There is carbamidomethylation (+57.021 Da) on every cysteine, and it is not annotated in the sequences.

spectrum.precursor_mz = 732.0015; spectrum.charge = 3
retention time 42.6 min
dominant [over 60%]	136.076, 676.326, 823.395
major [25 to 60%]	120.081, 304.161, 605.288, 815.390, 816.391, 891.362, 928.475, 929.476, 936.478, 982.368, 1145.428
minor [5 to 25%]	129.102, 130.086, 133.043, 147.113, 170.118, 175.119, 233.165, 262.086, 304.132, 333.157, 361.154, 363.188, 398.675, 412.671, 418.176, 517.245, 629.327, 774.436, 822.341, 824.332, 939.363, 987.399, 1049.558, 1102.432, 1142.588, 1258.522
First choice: (+43.01)-DPNDHTVCYLLFANQSEK
Chance of being right: 45%
Other contenders: none
Observed mass: 2192.983 Da
Interpreted peaks:
  147.113 y1
  363.188 y3
  605.288 y5
  676.326 y6
  823.395 y7
  936.478 y8
  1049.558 y9
  822.341 b7
  982.368 b8
  1145.428 b9
  1258.522 b10
  129.102 y1-H2O
  130.086 y1-NH3
  333.157 int FAN
  361.154 int TVC
  120.081 immonium F
  133.043 immonium C(cam)
  136.076 immonium Y

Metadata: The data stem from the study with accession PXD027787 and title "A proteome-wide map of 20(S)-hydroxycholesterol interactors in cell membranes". This sample is of Mus musculus origin. Digest: trypsin. The peptide ions were fragmented by HCD.